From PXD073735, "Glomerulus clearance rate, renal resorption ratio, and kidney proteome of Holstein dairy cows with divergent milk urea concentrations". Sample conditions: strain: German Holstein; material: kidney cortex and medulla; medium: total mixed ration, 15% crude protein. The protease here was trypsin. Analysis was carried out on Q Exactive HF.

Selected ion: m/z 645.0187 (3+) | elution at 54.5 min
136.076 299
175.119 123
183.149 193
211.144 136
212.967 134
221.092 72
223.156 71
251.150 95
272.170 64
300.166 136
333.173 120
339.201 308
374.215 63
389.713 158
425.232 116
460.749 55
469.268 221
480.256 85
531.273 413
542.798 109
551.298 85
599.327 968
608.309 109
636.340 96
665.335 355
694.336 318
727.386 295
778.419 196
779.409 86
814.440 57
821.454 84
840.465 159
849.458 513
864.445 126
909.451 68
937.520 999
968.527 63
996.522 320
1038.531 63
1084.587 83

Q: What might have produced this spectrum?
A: HQTLQGLAFPLQPQAQR
Match confidence: secure, 99%

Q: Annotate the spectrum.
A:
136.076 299 ?
175.119 123 y1
183.149 193 int PL-CO
211.144 136 int PL
212.967 134 ?
221.092 72 ?
223.156 71 ?
251.150 95 ?
272.170 64 ?
300.166 136 y5(2+)
333.173 120 b6(2+)
339.201 308 int PLQ
374.215 63 y3
389.713 158 b7(2+)
425.232 116 b8(2+)
460.749 55 y8-NH3(2+)
469.268 221 y8(2+)
480.256 85 b4
531.273 413 ?
542.798 109 y9(2+)
551.298 85 ?
599.327 968 y5
608.309 109 b5
636.340 96 ?
665.335 355 b6
694.336 318 ?
727.386 295 y6
778.419 196 b7
779.409 86 ?
814.440 57 ?
821.454 84 ?
840.465 159 y7
849.458 513 b8
864.445 126 ?
909.451 68 ?
937.520 999 y8
968.527 63 a9
996.522 320 b9
1038.531 63 ?
1084.587 83 y9

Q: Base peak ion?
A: The signal at m/z 937.520 corresponds to y8, namely the last 8 residues (PLQPQAQR), charge 1+.

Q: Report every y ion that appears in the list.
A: y1, y3, y5, y6, y7, y8 and y9.

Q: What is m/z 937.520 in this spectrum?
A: The identity of the m/z 937.520 peak is y8: the last 8 residues (PLQPQAQR), charge 1+.